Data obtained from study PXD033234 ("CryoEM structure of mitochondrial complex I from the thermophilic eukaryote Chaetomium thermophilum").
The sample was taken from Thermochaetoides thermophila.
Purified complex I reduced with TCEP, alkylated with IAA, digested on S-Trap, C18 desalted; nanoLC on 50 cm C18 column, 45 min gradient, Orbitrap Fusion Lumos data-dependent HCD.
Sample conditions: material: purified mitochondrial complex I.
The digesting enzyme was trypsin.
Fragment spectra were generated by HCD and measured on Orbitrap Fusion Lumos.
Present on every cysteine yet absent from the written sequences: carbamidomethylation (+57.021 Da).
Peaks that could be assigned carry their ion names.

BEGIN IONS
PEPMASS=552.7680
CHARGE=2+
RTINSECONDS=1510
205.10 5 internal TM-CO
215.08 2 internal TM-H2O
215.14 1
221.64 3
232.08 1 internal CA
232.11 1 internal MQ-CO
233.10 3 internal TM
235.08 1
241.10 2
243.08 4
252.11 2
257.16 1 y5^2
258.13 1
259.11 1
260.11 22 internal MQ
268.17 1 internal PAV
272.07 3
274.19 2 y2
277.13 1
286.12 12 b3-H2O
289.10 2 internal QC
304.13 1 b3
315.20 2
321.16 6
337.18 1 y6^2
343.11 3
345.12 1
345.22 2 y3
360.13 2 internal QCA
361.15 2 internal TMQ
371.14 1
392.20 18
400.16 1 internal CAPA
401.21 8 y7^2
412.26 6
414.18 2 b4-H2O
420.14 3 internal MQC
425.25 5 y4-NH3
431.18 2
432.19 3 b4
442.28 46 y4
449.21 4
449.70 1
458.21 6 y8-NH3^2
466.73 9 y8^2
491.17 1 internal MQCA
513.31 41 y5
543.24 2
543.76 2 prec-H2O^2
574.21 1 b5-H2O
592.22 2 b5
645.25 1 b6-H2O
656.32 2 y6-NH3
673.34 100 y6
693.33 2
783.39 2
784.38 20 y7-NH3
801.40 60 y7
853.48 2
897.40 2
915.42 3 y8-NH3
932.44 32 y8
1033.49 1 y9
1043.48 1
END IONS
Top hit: ATMQCAPAVR
Reliability: 99%
PTMs: only the fixed ones
Elemental formula: C44H77N15O14S2
Precursor mass error: -0.1 ppm
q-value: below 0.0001
From protein: Exocyst complex component SEC15 (CTHT_0022530, G0S4E5)
Protein positions: 342-351
Organism: Chaetomium thermophilum
Measured neutral mass: 1103.521 Da